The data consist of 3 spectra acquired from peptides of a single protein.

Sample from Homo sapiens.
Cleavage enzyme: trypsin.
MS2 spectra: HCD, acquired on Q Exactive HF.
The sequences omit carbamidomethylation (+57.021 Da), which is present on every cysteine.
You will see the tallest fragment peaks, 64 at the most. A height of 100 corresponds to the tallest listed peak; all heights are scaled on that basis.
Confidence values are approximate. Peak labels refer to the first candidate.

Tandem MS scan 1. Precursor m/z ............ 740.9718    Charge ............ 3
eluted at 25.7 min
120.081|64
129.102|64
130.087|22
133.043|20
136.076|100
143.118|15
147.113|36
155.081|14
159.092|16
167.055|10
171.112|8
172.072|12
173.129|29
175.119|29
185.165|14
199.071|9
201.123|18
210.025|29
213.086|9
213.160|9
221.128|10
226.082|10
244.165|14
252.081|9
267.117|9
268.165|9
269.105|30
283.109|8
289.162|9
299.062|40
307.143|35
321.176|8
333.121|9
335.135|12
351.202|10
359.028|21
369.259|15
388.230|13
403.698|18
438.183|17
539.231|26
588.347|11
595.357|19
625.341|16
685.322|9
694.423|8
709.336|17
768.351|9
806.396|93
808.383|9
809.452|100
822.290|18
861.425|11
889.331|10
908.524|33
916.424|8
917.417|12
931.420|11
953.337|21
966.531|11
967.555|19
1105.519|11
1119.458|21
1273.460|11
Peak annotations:
- y1 +K, 147.113
- y2 +C, 307.143
- y3 +M, 438.183
- y4 +T, 539.231
- y6 +GL, 709.336
- y7 +P, 806.396
- y7^2, 403.698
- y10 +GNQ, 1105.519
- b2 +MH, 269.105
- b7, 822.290
- b8 +M, 953.337
- y1-H2O, 129.102
- y1-NH3, 130.087
- y8-NH3, 917.417
- b8-CH4SO, 889.331
- int PGL, 268.165
- int YGN, 335.135
- imm. F, 120.081
- imm. C(cam), 133.043
- imm. Y, 136.076
Putative IDs:
1) MHSM[+15.9949]N[+0.9840]GFMYGNQPGLTMCK | 90%

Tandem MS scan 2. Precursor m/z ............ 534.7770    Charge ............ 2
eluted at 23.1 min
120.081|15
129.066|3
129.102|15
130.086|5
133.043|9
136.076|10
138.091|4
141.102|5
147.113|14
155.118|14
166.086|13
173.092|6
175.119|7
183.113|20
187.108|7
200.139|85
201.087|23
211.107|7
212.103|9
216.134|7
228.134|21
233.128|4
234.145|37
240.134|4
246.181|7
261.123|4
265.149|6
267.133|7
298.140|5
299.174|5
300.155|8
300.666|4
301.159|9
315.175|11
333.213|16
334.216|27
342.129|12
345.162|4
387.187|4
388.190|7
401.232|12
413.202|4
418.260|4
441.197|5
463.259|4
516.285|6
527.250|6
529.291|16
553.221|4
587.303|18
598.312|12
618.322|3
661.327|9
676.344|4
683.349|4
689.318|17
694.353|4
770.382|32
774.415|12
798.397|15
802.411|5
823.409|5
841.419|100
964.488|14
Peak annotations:
- y1 +F, 166.086
- y2 +T, 267.133
- y4 +PY, 527.250
- y5 +R, 683.349
- y6 +S, 770.382
- y7 +A, 841.419
- b2 +NL, 228.134
- b3 +A, 299.174
- y7-H2O, 823.409
- b2-NH3, 211.107
- a2, 200.139
- int ASR, 315.175
- imm. F, 120.081
- imm. Y, 136.076
Putative IDs:
1) NLASRPYTF | 99%

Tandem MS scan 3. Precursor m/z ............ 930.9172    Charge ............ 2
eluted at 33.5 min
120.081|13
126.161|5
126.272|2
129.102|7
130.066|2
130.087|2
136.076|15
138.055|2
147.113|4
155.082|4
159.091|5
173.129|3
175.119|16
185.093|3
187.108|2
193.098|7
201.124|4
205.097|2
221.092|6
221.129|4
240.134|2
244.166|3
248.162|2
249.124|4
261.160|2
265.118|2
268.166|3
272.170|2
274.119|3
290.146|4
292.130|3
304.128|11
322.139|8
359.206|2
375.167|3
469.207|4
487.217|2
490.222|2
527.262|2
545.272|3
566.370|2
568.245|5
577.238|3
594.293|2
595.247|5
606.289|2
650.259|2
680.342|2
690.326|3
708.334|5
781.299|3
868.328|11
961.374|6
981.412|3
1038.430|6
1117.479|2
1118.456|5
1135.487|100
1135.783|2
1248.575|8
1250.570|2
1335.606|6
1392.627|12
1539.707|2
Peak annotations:
- y1 +R, 175.119
- y2 +D, 290.146
- y4 +AE, 490.222
- y5 +C, 650.259
- y6 +M, 781.299
- y7 +S, 868.328
- y8 +L, 981.412
- y9 +G, 1038.430
- y10 +P, 1135.487
- y10^2, 568.245
- y11 +L, 1248.575
- y12 +S, 1335.606
- y13 +G, 1392.627
- y14 +F, 1539.707
- b2 +GY, 221.092
- b3 +T, 322.139
- b4 +F, 469.207
- y10-H2O, 1117.479
- y10-NH3, 1118.456
- b3-H2O, 304.128
- b6-H2O, 595.247
- b7-H2O, 708.334
- a2, 193.098
- int PG, 155.082
- int SL-CO, 173.129
- int SL, 201.124
- int FG, 205.097
- int TF-CO, 221.129
- int TF, 249.124
- int YT, 265.118
- int LPG, 268.166
- int FGS-H2O, 274.119
- int FGS, 292.130
- imm. F, 120.081
- imm. Y, 136.076
Putative IDs:
1) GYTFGSLPGLSMCAEDR | 99%

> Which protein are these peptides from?
Ceruloplasmin (CP, P00450).

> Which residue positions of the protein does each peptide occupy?
NLASRPYTF (111-119), GYTFGSLPGLSMCAEDR (264-280), MHSMNGFMYGNQPGLTMCK (620-638).

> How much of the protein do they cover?
4% coverage, from 45 of 1065 residues.